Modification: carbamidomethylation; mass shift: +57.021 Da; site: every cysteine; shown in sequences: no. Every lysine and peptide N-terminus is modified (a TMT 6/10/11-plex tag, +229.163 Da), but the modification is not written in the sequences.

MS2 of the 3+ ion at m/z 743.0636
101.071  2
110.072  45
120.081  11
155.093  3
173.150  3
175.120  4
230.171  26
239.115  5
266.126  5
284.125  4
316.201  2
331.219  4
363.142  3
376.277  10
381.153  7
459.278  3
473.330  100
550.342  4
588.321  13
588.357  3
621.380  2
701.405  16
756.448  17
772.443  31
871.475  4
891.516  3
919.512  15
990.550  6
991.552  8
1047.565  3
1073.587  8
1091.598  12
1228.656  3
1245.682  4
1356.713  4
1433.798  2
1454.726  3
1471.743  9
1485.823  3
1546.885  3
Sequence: TQELAFATHQDPADPK (confidence 99%)
PTMs: only the fixed ones
Elemental formula: C93[13C]8H157N23[15N]2O31
Error: +0.1 ppm
Intensity explained: 91%
Source protein: Dedicator of cytokinesis protein 7 (DOCK7, Q96N67)
Neutral mass: 2226.169 Da
Residues the ladder does not order: P12-A13
Explained peaks: immonium Q 101.071, immonium H 110.072, immonium F 120.081, intact tag 230.171, internal-TH 239.115, internal-HQ 266.126, internal-DPA 284.125, b1 331.219, y1 376.277, internal-HQD 381.153, b2 459.278, y2 473.330, b3 588.321, y3 588.357, b4 701.405, y5 756.448, b5 772.443, y6 871.475, a6 891.516, b6 919.512, b7 990.550, b7+i 991.552, b8-18 1073.587, b8 1091.598, b9 1228.656, b10 1356.713, b11-17 1454.726, b11 1471.743

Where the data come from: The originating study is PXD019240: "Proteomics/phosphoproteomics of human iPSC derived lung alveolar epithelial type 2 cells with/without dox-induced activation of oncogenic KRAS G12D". The sample was sourced from Homo sapiens. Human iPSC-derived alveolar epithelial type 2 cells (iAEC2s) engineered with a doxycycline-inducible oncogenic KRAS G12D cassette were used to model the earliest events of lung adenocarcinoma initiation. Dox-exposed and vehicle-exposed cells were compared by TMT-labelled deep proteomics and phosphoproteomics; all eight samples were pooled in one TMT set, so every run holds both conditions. Sample conditions: strain: iPSC line with NKX2-1 GFP and SFTPC tdTomato reporters; material: iPSC-derived alveolar epithelial type 2 cells; genotype: doxycycline-inducible KRAS G12D in AAVS1; extract: whole proteome; tmt mix: doxycycline vs vehicle. The proteins were cleaved with trypsin. The mass spectrometer was Q Exactive HF-X. Multiply charged fragments may be listed at their singly charged m/z, since the data were charge-deconvoluted.